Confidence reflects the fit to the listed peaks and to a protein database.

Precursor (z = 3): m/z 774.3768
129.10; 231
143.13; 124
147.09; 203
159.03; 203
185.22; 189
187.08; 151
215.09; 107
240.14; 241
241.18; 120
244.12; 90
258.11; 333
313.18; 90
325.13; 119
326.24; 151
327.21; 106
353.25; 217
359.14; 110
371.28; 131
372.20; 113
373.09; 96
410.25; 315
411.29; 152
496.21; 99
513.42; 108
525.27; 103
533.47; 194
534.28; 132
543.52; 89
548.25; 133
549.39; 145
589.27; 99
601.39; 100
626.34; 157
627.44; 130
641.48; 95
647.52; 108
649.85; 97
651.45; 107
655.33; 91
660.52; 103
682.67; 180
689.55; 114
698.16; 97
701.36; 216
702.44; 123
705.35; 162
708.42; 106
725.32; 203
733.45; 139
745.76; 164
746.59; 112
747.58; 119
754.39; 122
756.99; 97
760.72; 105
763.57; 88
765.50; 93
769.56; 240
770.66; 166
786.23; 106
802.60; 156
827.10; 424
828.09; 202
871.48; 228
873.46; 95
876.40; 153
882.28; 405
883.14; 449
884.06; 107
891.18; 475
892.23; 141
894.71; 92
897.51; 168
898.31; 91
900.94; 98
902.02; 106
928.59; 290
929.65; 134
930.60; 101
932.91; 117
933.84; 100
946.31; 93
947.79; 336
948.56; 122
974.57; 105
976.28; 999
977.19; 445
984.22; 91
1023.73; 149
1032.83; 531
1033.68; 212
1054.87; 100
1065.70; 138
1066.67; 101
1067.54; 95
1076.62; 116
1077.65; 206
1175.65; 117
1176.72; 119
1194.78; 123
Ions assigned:
- 159.03: W immonium
- 240.14: b2-H2O
- 258.11: b2
- 359.14: y3
- 371.28: b3
- 410.25: b4-H2O
- 533.47: y10++
- 647.52: y12++
- 701.36: y6
- 702.44: y6 isotope
- 754.39: b14++
- 769.56: y14++
- 827.10: y15++
- 871.48: y8
- 891.18: y16++
- 928.59: y9
- 929.65: y9 isotope
- 947.79: y17++
- 976.28: y18++
- 1032.83: y19++
Matches:
  EQLGIQDEDVEHGGLGWVSPR [99%]
Modifications: none | Elemental formula: C100H153N29O35 | Cleavages seen: 13 of 20 | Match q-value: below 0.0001 | From protein: Sulfite exporter TauE/SafE protein (TGME49_246178, S8EV39) | Location: 206-226 | Taxon: Toxoplasma gondii | Order not fixed by the main ion series: E1-Q2, E8-D9, V10-E11, G16-V18, S19-R21

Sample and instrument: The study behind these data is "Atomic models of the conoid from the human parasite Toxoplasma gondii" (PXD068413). The biological material was derived from Toxoplasma gondii. Enzymatic digestion was performed using trypsin. Analysis was carried out on Orbitrap Eclipse. Expect fragment mass errors of up to 0.5 m/z.